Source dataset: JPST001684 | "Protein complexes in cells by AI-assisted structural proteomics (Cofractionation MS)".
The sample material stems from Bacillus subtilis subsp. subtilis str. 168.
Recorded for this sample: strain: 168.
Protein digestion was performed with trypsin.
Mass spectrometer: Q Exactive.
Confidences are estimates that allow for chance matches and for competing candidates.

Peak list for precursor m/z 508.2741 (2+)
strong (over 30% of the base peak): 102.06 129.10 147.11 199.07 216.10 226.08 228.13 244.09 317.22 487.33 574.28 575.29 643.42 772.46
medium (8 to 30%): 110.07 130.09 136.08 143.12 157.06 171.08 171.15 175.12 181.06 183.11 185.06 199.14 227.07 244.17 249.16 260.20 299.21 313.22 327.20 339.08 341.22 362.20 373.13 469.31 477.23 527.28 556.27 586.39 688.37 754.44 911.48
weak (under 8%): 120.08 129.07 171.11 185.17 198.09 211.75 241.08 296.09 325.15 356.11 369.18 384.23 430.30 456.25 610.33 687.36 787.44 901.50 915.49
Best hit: NEEGVGIGIK (0.99)
Modified residues: none; Calculated mass: 1014.5346 Da; Mass error: -0.9 ppm; Bond coverage: 9 of 9; Residues the ladder does not order: none
Peaks accounted for: 147.11 -> y1; 260.20 -> y2; 317.22 -> y3; 430.30 -> y4; 487.33 -> y5; 244.17 -> y5 2+; 586.39 -> y6; 643.42 -> y7; 772.46 -> y8; 901.50 -> y9; 244.09 -> b2; 373.13 -> b3; 129.10 -> y1-H2O; 130.09 -> y1-NH3; 299.21 -> y3-H2O; 754.44 -> y8-H2O; 226.08 -> b2-H2O; 227.07 -> b2-NH3; 356.11 -> b3-NH3; 216.10 -> a2; 143.12 -> int. GI-CO; 171.11 -> int. GI; 228.13 -> int. GIG; 327.20 -> int. GVGI; 341.22 -> int. GIGI; 102.06 -> E immonium